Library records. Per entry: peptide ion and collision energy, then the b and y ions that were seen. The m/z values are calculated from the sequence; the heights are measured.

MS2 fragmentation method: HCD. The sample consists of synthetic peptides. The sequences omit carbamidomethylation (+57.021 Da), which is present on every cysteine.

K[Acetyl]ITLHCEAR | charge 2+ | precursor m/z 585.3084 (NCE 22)
175.119 | 9 = y_1
246.156 | 40 = y_2
284.197 | 32 = b_2
375.199 | 3 = y_3
385.245 | 19 = b_3
443.714 | 31 = y_7^2
498.329 | 3 = b_4
500.256 | 7 = y_8^2
535.229 | 24 = y_4
635.388 | 12 = b_5
672.288 | 50 = y_5
785.372 | 22 = y_6
795.418 | 2 = b_6
886.420 | 100 = y_7
924.461 | 37 = b_7
995.498 | 6 = b_8
999.504 | 3 = y_8

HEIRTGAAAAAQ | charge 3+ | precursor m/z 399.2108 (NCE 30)
147.076 | 39 = y_1
218.114 | 6 = y_2
267.109 | 7 = b_2
347.685 | 2 = b_6^2
383.204 | 11 = b_7^2
418.722 | 52 = b_8^2
454.241 | 100 = b_9^2
489.759 | 38 = b_10^2
525.278 | 3 = b_11^2
765.400 | 4 = b_7
836.437 | 12 = b_8
907.474 | 18 = b_9
978.512 | 8 = b_10

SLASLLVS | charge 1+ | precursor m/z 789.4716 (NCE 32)
201.123 | 80 = b_2
205.118 | 10 = y_2
272.160 | 80 = b_3
359.193 | 62 = b_4
472.277 | 100 = b_5
585.361 | 70 = b_6
684.429 | 10 = b_7

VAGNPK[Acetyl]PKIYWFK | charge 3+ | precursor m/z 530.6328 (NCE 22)
171.113 | 14 = b_2
228.134 | 1 = b_3
342.177 | 3 = b_4
624.861 | 28 = y_9^2
681.882 | 6 = y_10^2
710.393 | 100 = y_11^2
745.911 | 68 = y_12^2
981.556 | 2 = y_7

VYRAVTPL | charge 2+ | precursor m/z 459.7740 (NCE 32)
229.155 | 100 = y_2
263.139 | 2 = b_2
330.202 | 5 = y_3
394.227 | 2 = b_7^2
419.240 | 7 = b_3
490.277 | 6 = b_4
589.346 | 20 = b_5
656.409 | 4 = y_6
690.393 | 49 = b_6
819.472 | 3 = y_7

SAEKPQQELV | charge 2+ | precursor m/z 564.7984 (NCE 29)
118.086 | 15 = y_1
159.076 | 24 = b_2
231.170 | 24 = y_2
288.119 | 9 = b_3
385.196 | 15 = b_7^2
449.717 | 33 = b_8^2
641.325 | 15 = b_6
713.383 | 8 = y_6
769.384 | 23 = b_7
841.478 | 7 = y_7
898.427 | 100 = b_8
970.520 | 9 = y_8
1011.511 | 10 = b_9

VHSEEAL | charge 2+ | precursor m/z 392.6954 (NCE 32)
132.102 | 100 = y_1
203.139 | 15 = y_2
237.135 | 91 = b_2
324.167 | 24 = b_3
453.209 | 26 = b_4
582.252 | 48 = b_5
653.289 | 17 = b_6

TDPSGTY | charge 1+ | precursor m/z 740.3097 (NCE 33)
182.081 | 11 = y_1
314.135 | 77 = b_3
401.167 | 100 = b_4
458.188 | 23 = b_5
559.236 | 33 = b_6
639.262 | 35 = y_6

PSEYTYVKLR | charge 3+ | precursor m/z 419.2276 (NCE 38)
175.119 | 71 = y_1
185.092 | 15 = b_2
208.653 | 2 = y_3^2
258.187 | 3 = y_4^2
288.203 | 40 = y_2
314.135 | 27 = b_3
339.719 | 8 = y_5^2
390.242 | 9 = y_6^2
416.298 | 100 = y_3
471.774 | 3 = y_7^2
477.198 | 12 = b_4
515.366 | 85 = y_4
578.246 | 4 = b_5
678.430 | 64 = y_5
779.477 | 54 = y_6
942.541 | 27 = y_7

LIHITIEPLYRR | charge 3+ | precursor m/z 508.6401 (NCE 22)
227.175 | 9 = b_2
352.714 | 32 = y_5^2
364.234 | 38 = b_3
473.777 | 6 = y_7^2
477.318 | 9 = b_4
524.301 | 68 = y_8^2
580.843 | 82 = y_9^2
649.372 | 100 = y_10^2
820.493 | 9 = b_7